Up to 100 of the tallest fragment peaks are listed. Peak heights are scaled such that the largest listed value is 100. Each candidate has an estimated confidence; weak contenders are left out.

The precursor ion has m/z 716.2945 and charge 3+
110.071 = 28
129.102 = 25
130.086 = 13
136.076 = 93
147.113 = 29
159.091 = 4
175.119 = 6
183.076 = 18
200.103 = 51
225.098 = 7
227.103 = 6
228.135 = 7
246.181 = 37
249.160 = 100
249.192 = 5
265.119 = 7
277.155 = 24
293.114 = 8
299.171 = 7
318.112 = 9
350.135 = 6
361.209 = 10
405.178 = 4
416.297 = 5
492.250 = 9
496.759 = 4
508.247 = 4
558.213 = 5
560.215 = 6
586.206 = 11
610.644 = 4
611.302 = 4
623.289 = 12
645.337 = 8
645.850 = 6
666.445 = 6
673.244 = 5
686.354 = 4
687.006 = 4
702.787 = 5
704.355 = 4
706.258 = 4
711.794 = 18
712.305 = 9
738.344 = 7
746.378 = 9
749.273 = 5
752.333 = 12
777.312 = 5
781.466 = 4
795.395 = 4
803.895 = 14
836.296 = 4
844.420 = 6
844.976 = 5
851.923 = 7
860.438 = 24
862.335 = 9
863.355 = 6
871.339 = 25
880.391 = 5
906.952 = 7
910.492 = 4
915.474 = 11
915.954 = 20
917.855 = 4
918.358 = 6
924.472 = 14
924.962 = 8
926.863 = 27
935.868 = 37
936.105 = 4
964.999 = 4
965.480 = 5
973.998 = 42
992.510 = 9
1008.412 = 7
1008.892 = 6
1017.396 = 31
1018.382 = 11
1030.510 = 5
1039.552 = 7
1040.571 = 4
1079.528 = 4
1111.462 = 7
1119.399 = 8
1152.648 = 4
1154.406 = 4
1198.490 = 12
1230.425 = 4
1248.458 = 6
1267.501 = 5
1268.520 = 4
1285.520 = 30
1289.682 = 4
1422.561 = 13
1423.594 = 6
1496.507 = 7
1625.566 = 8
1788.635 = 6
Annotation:
110.071,immonium H
129.102,y1-H2O
130.086,y1-NH3
136.076,immonium Y
147.113,y1
225.098,int HS
246.181,y2
249.160,a2
265.119,int YE-CO
277.155,b2
293.114,int YE
318.112,int EGM
350.135,int YEG
361.209,y3
492.250,y4
623.289,y5
702.787,y12-H2O++
711.794,y12++
752.333,y6
777.312,y13++
862.335,y15-H2O++
863.355,y7-NH3
871.339,y15++
880.391,y7
926.863,y16-H2O++
935.868,y16++
1008.892,y17-NH3++
1017.396,y17++
1111.462,y9
1198.490,y10
1267.501,b11
1285.520,y11
Call: IYEGMMHSSCQQEMMDVK
Confidence: 99%
Also possible: none in contention
PTMs: none; Elemental formula: C87H139N23O30S5; Monoisotopic mass: 2145.8662 Da; Error: -2.1 ppm; Intensity explained: 55%; Bonds covered: 15 of 17; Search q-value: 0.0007; Observed mass: 2145.862 Da; Stretches of unproven order: G4-M5, C10-Q11

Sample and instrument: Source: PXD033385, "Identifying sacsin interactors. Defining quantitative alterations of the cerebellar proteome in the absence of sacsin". Species in the dataset: Homo sapiens and Mus musculus. Experimental condition: strain: C57BL/6; material: cerebellum; genotype: wild type; extract: whole tissue lysate (8 M urea); method: Orbitrap Exploris 480. Digestion protease: trypsin. Frag. method: HCD.